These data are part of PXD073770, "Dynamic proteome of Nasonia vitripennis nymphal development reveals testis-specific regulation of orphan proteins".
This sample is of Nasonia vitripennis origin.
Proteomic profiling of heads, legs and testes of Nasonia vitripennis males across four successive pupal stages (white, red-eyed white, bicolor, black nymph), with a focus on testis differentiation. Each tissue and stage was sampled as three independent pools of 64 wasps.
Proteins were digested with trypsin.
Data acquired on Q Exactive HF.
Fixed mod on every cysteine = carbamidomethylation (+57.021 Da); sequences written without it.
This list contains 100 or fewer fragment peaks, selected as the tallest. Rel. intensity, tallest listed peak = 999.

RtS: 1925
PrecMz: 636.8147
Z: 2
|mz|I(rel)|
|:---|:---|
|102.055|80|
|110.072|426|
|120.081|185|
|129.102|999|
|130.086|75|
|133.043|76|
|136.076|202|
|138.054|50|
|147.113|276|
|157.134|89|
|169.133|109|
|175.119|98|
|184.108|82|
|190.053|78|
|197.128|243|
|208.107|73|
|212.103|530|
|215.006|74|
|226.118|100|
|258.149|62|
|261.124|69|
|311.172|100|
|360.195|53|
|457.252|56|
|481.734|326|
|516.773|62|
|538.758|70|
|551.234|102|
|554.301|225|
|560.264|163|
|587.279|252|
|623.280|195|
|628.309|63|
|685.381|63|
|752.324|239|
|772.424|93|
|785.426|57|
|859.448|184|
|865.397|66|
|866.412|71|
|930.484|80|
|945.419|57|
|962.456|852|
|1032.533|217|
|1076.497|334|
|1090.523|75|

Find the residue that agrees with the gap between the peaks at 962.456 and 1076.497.
Subtraction gives 114.041, which matches the residue mass of asparagine (N) (114.043).

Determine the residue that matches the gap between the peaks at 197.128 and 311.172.
The gap equals 114.044 and corresponds to asparagine (N), which has a residue mass of 114.043.

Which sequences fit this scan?
VPNPIESCTQK (prob. 99%)

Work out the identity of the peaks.
129.10: y1-H2O, 962.46: y8, 212.10: int PN, 1076.50: y9, 481.73: y8++, 147.11: y1, 587.28: y10++, 197.13: b2, 752.32: y6, 623.28: y5, 169.13: a2, 311.17: b3, 184.11: int PN-CO, 102.06: E immonium, 133.04: C(cam) immonium, 130.09: y1-NH3, 538.76: y9++, 865.40: y7, 628.31: p-NH3++, 258.15: y2-NH3, 945.42: y8-NH3